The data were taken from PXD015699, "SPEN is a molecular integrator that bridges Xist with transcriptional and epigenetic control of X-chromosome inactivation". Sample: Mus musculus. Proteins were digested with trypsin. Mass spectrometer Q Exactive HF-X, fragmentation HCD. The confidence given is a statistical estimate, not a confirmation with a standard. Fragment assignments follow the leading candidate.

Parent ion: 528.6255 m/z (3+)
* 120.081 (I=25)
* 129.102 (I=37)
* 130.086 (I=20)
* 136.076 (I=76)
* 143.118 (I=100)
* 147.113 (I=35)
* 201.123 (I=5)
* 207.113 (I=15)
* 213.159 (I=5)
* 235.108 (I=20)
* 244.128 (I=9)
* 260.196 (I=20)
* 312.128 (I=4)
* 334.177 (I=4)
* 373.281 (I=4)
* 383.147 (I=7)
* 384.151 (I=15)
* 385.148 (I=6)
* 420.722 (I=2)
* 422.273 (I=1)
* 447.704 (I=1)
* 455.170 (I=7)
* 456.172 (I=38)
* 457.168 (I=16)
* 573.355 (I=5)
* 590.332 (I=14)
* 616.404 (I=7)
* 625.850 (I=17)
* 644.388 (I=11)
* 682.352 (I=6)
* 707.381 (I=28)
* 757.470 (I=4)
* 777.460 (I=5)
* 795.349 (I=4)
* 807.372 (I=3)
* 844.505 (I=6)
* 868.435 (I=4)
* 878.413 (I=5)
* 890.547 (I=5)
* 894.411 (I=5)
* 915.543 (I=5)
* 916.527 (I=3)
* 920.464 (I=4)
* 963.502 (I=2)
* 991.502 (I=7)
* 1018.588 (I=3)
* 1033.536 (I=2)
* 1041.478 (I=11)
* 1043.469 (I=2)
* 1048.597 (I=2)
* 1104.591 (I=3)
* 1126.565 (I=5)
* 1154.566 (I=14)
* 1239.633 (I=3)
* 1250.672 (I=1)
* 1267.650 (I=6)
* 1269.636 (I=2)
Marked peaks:
* 120.081 = F immonium
* 129.102 = y1-H2O
* 130.086 = y1-NH3
* 136.076 = Y immonium
* 143.118 = a2
* 147.113 = y1
* 207.113 = internal YA-CO
* 235.108 = internal YA
* 260.196 = y2
* 334.177 = b3
* 373.281 = y3
* 590.332 = y10++
* 625.850 = y11++
* 707.381 = y12++
* 890.547 = y7
ID: GIYAMASRDVFLLK (99%)
Modified residues: none | Monoisotopic mass: 1582.8541 Da | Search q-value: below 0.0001 | Protein: Kinesin-like protein KIF2C (Kif2c, Q922S8) | Residues: 368-381 | Measured neutral mass: 1582.855 Da | Order not shown by the fragments: G1-I2, M5-S7, R8-F11